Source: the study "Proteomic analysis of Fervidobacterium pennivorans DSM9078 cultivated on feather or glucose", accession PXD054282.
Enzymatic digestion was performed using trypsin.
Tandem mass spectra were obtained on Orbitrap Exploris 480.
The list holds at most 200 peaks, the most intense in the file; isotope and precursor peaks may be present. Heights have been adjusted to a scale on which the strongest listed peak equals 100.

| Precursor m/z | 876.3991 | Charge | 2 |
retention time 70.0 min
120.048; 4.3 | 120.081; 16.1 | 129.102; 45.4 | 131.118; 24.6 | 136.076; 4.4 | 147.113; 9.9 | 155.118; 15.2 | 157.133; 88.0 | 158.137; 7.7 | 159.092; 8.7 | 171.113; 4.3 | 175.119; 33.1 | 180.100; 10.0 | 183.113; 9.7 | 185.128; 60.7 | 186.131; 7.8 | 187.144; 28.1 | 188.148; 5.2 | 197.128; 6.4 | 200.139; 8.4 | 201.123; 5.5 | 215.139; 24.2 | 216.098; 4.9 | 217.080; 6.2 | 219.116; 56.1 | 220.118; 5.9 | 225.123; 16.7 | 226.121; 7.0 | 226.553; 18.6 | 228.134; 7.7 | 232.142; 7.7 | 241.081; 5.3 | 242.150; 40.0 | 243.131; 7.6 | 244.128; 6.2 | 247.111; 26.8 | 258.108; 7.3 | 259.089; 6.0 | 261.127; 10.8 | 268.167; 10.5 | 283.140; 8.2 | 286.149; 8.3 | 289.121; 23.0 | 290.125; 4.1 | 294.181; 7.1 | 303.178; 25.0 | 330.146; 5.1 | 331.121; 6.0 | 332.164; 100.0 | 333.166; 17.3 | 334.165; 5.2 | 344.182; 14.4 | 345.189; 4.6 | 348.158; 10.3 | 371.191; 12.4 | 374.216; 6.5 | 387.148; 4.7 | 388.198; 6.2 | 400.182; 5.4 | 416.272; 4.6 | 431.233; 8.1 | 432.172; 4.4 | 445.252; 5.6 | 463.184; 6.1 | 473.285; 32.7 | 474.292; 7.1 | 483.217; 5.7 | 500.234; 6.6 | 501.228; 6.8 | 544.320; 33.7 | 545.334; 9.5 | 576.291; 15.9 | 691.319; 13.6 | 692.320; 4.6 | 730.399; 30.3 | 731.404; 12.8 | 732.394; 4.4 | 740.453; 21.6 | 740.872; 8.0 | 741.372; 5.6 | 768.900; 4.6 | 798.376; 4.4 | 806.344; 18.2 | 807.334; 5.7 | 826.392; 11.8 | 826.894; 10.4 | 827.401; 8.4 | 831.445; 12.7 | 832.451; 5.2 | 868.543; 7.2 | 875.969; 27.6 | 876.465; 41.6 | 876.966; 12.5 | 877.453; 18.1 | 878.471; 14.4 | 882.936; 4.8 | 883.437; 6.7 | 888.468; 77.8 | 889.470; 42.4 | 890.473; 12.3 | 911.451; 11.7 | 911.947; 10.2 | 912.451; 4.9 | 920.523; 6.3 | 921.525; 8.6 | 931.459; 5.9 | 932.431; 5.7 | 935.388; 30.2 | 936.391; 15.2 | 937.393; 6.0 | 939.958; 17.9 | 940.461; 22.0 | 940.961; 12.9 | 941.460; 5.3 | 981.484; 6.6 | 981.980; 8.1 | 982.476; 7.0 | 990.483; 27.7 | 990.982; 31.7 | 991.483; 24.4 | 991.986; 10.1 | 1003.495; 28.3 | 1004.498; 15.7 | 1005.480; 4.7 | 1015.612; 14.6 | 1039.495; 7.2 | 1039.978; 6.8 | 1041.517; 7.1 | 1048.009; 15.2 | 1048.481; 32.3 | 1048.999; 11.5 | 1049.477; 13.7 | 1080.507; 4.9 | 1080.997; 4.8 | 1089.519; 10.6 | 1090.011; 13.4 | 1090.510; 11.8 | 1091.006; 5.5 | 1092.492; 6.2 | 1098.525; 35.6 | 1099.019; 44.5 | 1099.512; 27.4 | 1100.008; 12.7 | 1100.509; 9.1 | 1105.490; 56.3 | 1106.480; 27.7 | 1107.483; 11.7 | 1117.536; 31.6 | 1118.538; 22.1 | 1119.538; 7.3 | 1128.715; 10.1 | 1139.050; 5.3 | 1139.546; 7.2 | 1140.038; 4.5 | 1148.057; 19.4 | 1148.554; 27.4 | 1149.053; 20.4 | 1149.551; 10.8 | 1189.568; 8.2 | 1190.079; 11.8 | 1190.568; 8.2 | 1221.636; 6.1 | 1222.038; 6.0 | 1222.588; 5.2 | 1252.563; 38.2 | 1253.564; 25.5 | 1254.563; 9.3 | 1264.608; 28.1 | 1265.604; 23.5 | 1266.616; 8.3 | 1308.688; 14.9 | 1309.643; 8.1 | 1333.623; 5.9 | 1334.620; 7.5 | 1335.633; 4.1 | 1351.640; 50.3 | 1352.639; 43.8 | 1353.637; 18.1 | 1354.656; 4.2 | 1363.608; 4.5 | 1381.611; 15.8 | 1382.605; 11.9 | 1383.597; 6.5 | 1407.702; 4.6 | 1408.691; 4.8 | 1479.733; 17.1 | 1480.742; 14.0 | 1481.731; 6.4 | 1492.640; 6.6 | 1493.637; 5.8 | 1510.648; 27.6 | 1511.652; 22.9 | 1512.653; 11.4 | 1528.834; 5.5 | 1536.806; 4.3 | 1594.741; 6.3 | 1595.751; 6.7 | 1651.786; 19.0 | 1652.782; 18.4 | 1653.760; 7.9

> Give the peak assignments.
175.119 (y1) | 232.142 (y2) | 303.178 (y3) | 374.216 (y4) | 445.252 (y5) | 576.291 (y6) | 691.319 (y7) | 806.344 (y8) | 935.388 (y9) | 1048.481 (y10) | 1105.490 (y11) | 1252.563 (y12) | 1381.611 (y13) | 1510.648 (y14) | 242.150 (b2) | 371.191 (b3) | 500.234 (b4) | 286.149 (y3-17) | 1492.640 (y14-18) | 225.123 (b2-17) | 387.148 (internal QEE) | 463.184 (internal EEFG) | 120.081 (imm F) | 692.320 (y7 isotope) | 936.391 (y9 isotope) | 937.393 (y9 2nd isotope) | 1049.477 (y10 isotope) | 1253.564 (y12 isotope) | 1254.563 (y12 2nd isotope) | 1382.605 (y13 isotope) | 1383.597 (y13 2nd isotope) | 1493.637 (y14-18 isotope) | 1511.652 (y14 isotope) | 1512.653 (y14 2nd isotope)

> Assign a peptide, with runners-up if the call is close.
LQEEFGLEDDMAAAGR - 0.99

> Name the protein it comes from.
Hydrogenase, Fe-only (Ferpe_0862, H9UBT3), residues 233 to 248.